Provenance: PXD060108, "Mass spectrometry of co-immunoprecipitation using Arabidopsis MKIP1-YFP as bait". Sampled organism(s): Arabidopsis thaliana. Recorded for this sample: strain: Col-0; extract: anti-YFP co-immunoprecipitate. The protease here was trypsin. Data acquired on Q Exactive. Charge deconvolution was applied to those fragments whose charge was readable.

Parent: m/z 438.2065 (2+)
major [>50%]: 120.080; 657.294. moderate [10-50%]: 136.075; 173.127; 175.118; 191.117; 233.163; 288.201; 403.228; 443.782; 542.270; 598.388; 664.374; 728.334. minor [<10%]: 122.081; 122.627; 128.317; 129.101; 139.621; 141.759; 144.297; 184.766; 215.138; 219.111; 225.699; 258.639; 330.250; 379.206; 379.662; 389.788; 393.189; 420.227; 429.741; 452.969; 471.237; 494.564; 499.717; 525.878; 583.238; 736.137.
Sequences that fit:
1. FADYFGR (0.99)
PTMs: none
Calculated monoisotopic mass: 874.3974 Da
Measured neutral mass: 874.398 Da
Order not fixed by the main ion series: F5-G6
Ion assignments:
120.080 F immonium
136.075 Y immonium
175.118 y1
191.117 a2
219.111 b2
379.206 y3
542.270 y4
657.294 y5
728.334 y6